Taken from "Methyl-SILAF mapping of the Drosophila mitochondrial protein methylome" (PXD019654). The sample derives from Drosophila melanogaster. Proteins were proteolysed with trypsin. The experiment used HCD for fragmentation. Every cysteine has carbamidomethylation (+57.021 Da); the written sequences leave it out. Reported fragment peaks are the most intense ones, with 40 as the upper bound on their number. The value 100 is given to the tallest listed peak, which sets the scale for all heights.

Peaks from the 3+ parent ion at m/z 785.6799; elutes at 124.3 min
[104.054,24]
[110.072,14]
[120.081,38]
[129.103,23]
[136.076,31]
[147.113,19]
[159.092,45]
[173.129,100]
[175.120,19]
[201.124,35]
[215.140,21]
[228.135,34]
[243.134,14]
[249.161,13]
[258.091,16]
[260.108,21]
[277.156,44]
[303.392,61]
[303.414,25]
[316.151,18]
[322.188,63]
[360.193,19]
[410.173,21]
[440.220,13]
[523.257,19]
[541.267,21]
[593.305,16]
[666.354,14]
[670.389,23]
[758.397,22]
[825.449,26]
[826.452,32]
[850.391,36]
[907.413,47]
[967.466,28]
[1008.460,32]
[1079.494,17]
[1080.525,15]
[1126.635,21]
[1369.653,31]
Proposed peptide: INWSCPCLGGMATGPCGVDFR
How sure: good, 90%
Modified residues: only the fixed ones | Theoretical neutral mass: 2354.0064 Da | Intensity explained: 35% | Bonds covered: 8 of 20 | Source protein: GEO12235p1 (Mia40, Q9VAA6) | Residues: 46-66 | Precursor neutral mass: 2354.018 Da | Order not shown by the fragments: I1-N2, W3-M11, P15-C16, G17-D19
Matched peaks: 175.120 = y1 +R | 322.188 = y2 +F | 593.305 = y5 +GVD | 850.391 = y7 +PC | 907.413 = y8 +G | 1008.460 = y9 +T | 1079.494 = y10 +A | 228.135 = b2 +IN | 260.108 = int(GMA) | 104.054 = Imm-M | 120.081 = Imm-F | 159.092 = Imm-W